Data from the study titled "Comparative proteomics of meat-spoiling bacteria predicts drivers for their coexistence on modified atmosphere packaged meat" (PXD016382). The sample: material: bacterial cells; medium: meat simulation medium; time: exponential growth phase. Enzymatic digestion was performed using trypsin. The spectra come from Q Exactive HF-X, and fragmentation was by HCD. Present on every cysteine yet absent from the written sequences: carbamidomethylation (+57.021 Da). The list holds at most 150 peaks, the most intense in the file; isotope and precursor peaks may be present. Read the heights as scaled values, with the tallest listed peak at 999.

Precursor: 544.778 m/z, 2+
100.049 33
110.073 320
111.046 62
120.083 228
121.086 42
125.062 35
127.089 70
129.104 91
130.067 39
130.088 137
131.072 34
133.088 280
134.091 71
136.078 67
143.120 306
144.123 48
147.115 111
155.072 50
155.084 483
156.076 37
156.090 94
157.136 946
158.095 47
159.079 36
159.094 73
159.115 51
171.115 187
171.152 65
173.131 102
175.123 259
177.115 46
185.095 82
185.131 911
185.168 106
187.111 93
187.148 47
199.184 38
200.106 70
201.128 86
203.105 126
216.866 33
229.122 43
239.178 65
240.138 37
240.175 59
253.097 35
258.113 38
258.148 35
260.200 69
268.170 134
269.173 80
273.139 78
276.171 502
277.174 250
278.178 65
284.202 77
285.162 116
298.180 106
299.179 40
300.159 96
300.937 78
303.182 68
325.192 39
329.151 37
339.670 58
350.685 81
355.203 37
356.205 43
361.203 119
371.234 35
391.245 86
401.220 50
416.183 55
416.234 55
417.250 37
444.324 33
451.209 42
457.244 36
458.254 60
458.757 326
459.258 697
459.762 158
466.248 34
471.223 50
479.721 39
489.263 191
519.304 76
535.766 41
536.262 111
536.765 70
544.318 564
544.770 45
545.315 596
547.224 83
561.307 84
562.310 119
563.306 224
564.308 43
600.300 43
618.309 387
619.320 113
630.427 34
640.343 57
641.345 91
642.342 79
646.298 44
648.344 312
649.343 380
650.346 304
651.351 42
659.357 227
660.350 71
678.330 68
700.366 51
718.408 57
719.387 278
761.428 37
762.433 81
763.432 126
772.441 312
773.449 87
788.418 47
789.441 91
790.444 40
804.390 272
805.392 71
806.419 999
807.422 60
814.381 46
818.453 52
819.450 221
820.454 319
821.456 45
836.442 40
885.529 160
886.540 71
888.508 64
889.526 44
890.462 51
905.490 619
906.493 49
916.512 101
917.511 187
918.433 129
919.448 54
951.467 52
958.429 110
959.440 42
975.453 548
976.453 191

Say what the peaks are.
175.12  y(1)
361.20  y(2)
489.26  y(3)
618.31  y(4)
804.39  y(5)
918.43  y(6)
975.45  y(7)
171.12  b(2)
285.16  b(3)
158.10  y(1)-17
600.30  y(4)-18
451.21  y(6)-17(2+)
958.43  y(7)-17
479.72  y(7)-17(2+)
143.12  a(2)
535.77  precursor-18(2+)
536.26  precursor-17(2+)
159.09  Imm-W
144.12  a(2) isotope
536.77  precursor-17(2+) isotope
805.39  y(5) isotope
959.44  y(7)-17 isotope
976.45  y(7) isotope

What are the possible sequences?
IGNWEQWR (0.99)
Likely co-fragmented peptide: ALVSAEQMLK, charge 2, m/z 545.31; its peaks: y(1) 147.12, b(2) 185.13, y(2) 260.20, b(3) 284.20, b(4) 371.23, y(3) 391.25, y(4) 519.30, y(5) 648.34, y(6) 719.39, y(7) 806.42, y(8) 905.49